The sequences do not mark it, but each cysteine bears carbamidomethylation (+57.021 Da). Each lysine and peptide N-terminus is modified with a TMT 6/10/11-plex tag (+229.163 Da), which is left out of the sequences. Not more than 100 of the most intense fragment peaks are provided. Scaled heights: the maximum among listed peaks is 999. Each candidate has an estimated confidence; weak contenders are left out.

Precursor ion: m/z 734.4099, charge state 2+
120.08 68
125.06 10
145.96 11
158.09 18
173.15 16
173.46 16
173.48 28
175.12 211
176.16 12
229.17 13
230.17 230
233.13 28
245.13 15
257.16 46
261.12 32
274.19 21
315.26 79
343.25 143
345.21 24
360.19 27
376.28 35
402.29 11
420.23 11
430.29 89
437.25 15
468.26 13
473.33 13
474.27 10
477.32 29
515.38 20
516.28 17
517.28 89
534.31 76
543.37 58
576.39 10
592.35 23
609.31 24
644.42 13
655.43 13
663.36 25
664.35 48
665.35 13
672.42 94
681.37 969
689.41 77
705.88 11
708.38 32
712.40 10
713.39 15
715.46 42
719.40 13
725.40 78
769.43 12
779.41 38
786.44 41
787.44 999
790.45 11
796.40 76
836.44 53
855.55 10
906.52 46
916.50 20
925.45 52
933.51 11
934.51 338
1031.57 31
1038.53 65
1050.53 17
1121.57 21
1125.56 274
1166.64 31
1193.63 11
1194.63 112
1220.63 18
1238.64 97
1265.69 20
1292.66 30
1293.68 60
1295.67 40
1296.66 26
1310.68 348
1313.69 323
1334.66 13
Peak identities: 175.12 [y1] | 274.19 [y2] | 437.25 [y3] | 534.31 [y4] | 681.37 [y5] | 796.40 [y6] | 925.45 [y7] | 1038.53 [y8] | 1125.56 [y9] | 343.25 [b1] | 430.29 [b2] | 543.37 [b3] | 672.42 [b4] | 787.44 [b5] | 934.51 [b6] | 1031.57 [b7] | 1194.63 [b8] | 158.09 [y1-NH3] | 257.16 [y2-NH3] | 420.23 [y3-NH3] | 517.28 [y4-NH3] | 769.43 [b5-H2O] | 916.50 [b6-H2O] | 315.26 [a1] | 402.29 [a2] | 515.38 [a3] | 644.42 [a4] | 906.52 [a6] | 1166.64 [a8] | 725.40 [parent-H2O++] | 233.13 [PY-CO internal] | 245.13 [FP internal] | 261.12 [PY internal] | 360.19 [PYV internal] | 120.08 [imm(F)] | 230.17 [whole tag]
Matches:
* LSLEDFPYVR: 99%
PTMs: only the fixed ones
Formula: C66[13C]4H107N14[15N]O19
Precursor mass error: +5.5 ppm
Intensity explained: 72%

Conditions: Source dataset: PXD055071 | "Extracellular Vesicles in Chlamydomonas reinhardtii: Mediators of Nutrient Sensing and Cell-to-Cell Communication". Sample: Chlamydomonas reinhardtii. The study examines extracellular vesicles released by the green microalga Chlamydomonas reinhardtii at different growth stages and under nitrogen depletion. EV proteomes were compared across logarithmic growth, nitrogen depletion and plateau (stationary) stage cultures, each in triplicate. Experimental condition: material: extracellular vesicles from culture medium. Enzymatic digestion was performed using trypsin. Measured on Orbitrap Fusion (HCD).